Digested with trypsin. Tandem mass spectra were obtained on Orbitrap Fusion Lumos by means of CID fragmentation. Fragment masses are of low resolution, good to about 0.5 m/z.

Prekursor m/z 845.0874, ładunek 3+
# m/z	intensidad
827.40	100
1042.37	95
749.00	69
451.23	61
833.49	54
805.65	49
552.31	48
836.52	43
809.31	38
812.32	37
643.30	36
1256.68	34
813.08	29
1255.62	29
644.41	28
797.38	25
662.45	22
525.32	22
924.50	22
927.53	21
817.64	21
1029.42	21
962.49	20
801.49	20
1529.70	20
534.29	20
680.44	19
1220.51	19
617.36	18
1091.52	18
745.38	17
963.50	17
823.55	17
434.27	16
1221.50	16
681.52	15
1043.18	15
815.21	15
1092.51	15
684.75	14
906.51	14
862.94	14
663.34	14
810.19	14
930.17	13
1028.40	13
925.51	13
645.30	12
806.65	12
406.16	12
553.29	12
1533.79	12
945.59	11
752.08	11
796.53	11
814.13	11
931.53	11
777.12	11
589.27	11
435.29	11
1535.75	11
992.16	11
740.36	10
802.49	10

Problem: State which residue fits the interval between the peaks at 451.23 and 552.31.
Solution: Gap 101.08: threonine (T), residue mass 101.05.

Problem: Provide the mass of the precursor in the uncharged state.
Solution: 2532.240 Da. Working: subtract the proton mass 1.00728 from the m/z, then multiply by 3.

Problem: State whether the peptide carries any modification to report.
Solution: Yes, report a TMTpro tag on the N-terminus, oxidation on M9 and a TMTpro tag on K16.

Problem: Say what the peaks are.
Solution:
1042.37  b(15) 2+
749.00  b(10) 2+
451.23  y(1)
805.65  b(11) 2+
552.31  y(2)
809.31  y(4)
924.50  y(5)
927.53  b(13) 2+
962.49  b(6)
534.29  y(2)-H2O
680.44  y(3)
1220.51  b(8)
1091.52  b(7)
434.27  y(1)-NH3
1221.50  b(8) isotope
1092.51  b(7) isotope
684.75  b(9) 2+
862.94  b(12) 2+
810.19  y(4) isotope
925.51  y(5) isotope
406.16  b(1)
553.29  y(2) isotope
796.53  b(11)-H2O 2+

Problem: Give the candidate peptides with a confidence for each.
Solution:
  (tmtpro)-TVNEDVEEM(ox)EIDEQTK(tmtpro) (confidence 99%)

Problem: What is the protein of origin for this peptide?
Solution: Bromodomain adjacent to zinc finger domain protein 1A (BAZ1A, Q9NRL2), residues 1030 to 1045.

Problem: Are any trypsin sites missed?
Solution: No missed sites.

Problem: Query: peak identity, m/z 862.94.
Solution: m/z 862.94 represents b(12) 2+, namely the first 12 residues (TVNEDVEEMEID), charge 2+.

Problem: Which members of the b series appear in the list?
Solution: b1, b6, b7, b8, b9, b10, b11, b12, b13 and b15.